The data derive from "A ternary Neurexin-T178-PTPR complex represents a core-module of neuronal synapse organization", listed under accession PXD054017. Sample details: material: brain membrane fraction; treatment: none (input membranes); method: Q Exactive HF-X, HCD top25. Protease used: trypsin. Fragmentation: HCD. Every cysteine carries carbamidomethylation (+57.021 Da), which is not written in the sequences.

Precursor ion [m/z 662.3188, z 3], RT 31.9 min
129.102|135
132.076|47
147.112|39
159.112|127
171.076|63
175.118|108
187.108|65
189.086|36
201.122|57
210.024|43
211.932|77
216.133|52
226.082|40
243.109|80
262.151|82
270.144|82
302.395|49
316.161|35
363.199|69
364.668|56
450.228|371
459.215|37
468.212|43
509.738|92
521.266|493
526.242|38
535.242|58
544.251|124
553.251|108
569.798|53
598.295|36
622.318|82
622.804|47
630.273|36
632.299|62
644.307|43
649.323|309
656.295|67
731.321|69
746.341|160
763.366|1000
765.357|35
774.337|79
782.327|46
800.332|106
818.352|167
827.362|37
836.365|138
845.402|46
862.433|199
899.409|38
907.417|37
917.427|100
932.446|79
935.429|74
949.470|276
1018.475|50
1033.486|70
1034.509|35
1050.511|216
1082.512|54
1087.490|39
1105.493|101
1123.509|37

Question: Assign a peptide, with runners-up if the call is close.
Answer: EDSKTSTSVTSVNQASTSR
Posterior probability: 99%

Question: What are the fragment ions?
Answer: 763.366 y7, 521.266 y5, 450.228 y4, 649.323 y6, 949.470 y9, 1050.511 y10, 862.433 y8, 818.352 b8-H2O, 746.341 y7-NH3, 836.365 b8, 159.112 int SV-CO, 175.118 y1, 553.251 b11-H2O++, 1105.493 b11-H2O, 917.427 b9-H2O, 509.738 b10-H2O++, 262.151 y2, 243.109 int NQ, 932.446 y9-NH3, 935.429 b9, 1033.486 y10-NH3, 731.321 b7-H2O, 363.199 y3, 187.108 int SV, 171.076 int TS-H2O, 632.299 y6-NH3, 201.122 int VT, 216.133 int SK, 1018.475 b10-H2O, 845.402 y8-NH3, 468.212 b9++, 459.215 b9-H2O++, 1123.509 b11, 189.086 int TS, 630.273 b6-H2O, 316.161 y6-H2O++

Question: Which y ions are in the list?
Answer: y1, y2, y3, y4, y5, y6, y7, y8, y9 and y10.

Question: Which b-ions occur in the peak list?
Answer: b8, b9 and b11.